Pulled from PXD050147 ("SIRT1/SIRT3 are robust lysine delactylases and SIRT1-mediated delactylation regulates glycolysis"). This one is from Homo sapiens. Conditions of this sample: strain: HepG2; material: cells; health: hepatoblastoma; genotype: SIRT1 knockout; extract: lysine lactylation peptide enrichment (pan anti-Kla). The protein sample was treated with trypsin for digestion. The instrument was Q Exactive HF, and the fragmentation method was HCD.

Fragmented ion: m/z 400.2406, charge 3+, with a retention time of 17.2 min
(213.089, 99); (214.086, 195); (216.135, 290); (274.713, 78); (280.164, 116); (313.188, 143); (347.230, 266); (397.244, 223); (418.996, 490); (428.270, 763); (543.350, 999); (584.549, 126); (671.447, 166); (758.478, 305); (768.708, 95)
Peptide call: ETLPSKPVK(lac)K (prob. 85%) or other (prob. 15%)
Molecular formula: C54H95N13O17
Calculated mass: 1197.6969 Da
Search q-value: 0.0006
From protein: Cyclin-dependent kinase 12 (CDK12, Q9NYV4)
Species: Homo sapiens
Precursor neutral mass: 1197.700 Da
What each peak is: 347.23 -> y2, 543.35 -> y4, 671.45 -> y5, 758.48 -> y6, 428.27 -> y7++, 213.09 -> b2-H2O, 216.14 -> int. SK, 313.19 -> int. PSK, 397.24 -> int. PVK(lac)